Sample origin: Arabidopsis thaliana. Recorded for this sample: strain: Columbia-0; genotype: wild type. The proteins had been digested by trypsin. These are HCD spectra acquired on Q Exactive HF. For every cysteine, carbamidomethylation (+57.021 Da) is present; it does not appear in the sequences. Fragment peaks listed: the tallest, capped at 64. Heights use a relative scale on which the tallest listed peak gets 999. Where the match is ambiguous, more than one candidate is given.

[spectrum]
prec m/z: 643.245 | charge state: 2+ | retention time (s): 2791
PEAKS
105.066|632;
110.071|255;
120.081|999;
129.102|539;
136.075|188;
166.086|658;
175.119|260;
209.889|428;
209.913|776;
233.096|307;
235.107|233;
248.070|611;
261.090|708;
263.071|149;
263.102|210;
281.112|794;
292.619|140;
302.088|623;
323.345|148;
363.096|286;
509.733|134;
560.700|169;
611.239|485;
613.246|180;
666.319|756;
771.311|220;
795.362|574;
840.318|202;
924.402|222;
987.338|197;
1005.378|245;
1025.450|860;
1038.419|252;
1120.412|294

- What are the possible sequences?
  1. SCDLHGTSM[Oxidation]DF | 99%

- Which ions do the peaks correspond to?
  166.086  y1
281.112  y2
1038.419  y9
248.070  b2
363.096  b3
613.246  b5
771.311  b7
1005.378  b9
1120.412  b10
560.700  b10(2+)
263.102  y2-18
840.318  b8-18
110.071  immonium H
120.081  immonium F
Likely interfering peptide: METEEGFDATR, 2+, precursor 643.27. Ions: y1 175.119, b2 261.090, y6 666.319, y7 795.362, y8 924.402, y9 1025.450